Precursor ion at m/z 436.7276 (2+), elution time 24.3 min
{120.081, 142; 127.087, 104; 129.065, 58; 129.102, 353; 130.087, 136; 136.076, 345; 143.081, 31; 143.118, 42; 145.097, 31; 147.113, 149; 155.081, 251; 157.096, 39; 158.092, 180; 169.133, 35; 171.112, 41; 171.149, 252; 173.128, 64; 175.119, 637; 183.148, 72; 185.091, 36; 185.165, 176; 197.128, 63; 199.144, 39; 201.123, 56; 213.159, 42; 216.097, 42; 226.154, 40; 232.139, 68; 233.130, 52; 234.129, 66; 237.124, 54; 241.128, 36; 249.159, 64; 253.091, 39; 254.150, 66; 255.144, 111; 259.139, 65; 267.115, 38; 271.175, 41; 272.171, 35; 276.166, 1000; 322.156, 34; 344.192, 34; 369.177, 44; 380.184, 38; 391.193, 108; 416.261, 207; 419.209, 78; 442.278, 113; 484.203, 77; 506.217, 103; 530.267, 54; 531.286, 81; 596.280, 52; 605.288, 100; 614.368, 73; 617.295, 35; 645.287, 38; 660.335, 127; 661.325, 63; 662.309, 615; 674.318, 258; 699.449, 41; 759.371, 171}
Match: IPVDDTGR - strong, 95%
Modified residues: none | Matched intensity: 22% | Cleavages seen: 4 of 7 | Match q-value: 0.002 | Precursor neutral mass: 871.441 Da | Order taken from the database: V3-T6
Assigned peaks: 175.119 y1; 232.139 y2; 662.309 y6; 380.184 y7++; 158.092 y1-NH3; 216.097 y4-NH3++; 645.287 y6-NH3; 183.148 a2

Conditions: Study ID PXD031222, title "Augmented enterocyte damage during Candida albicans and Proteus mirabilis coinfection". Organisms in this study: Candida albicans and Proteus mirabilis HI4320. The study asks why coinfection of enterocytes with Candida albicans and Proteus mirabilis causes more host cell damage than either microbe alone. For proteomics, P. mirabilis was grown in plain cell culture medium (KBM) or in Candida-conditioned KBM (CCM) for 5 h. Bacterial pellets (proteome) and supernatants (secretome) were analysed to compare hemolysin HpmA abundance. Experimental condition: strain: HI4320; medium: KBM cell culture medium; treatment: none (unconditioned medium); time: 5 h. Proteolysis was carried out with trypsin. What were the spectra measured on? Q Exactive HF.